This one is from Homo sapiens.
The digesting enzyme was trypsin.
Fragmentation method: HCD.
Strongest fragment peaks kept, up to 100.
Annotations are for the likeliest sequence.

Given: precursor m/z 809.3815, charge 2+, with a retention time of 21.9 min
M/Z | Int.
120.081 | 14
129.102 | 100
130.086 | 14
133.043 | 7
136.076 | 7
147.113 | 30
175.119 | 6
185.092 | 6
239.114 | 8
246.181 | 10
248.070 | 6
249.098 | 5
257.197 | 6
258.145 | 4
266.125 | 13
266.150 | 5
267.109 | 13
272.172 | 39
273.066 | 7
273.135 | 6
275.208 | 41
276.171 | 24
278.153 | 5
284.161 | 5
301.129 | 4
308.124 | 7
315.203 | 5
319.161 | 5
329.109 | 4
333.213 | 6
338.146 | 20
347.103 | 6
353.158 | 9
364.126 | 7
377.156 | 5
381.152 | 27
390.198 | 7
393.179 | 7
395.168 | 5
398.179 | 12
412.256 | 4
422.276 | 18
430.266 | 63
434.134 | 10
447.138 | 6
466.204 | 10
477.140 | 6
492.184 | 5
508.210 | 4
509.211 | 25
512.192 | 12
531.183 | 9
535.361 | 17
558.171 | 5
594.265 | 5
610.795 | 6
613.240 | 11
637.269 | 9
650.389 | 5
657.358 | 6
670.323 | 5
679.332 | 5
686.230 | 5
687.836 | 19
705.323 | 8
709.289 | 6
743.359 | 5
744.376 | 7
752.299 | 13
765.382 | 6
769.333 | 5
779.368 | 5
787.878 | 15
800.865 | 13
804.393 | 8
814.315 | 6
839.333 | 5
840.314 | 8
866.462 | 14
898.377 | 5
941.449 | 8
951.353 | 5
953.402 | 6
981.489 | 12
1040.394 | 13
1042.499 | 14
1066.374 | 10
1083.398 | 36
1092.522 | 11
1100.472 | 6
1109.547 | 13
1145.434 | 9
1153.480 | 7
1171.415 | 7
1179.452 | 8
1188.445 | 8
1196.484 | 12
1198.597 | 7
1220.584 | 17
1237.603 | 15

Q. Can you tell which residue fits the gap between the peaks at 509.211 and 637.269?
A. The distance between the peaks is 128.058, which fits the residue mass of glutamine (Q), 128.059.

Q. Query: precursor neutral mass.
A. 1616.748 Da, obtained as 2 × (m/z − 1.00728).

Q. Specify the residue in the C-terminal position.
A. K, that is, lysine.

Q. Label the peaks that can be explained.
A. 120.081: immonium F, 129.102: y1-H2O, 130.086: y1-NH3, 147.113: y1, 257.197: y2-H2O, 275.208: y2, 353.158: a3, 377.156: int(EHQ-H2O), 381.152: b3, 395.168: int(EHQ), 422.276: y3, 447.138: int(DSED), 492.184: b4-NH3, 509.211: b4, 535.361: y4, 610.795: y10-NH3 2+, 637.269: b5, 650.389: y5, 687.836: y11 2+, 743.359: y12-H2O 2+, 752.299: b6, 800.865: parent-NH3 2+, 839.333: b7, 866.462: y7, 951.353: b8-NH3, 981.489: y8, 1066.374: b9-NH3, 1083.398: b9, 1092.522: y9-NH3, 1109.547: y9, 1179.452: b10-NH3, 1196.484: b10, 1220.584: y10-NH3, 1237.603: y10

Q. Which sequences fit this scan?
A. [Carbamyl]-AEHQQDSEDLFKK - very strong

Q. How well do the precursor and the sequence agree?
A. Referenced to the computed m/z of 809.3788, the error is +3.3 ppm.

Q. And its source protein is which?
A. SUN domain-containing protein 2 (SUN2, Q9UH99), residues 364 to 376.

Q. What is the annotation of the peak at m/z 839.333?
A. Ion b7 is the peak at m/z 839.333: the first 7 residues (AEHQQDS), charge 1+.

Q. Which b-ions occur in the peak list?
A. b3, b4, b5, b6, b7, b9 and b10.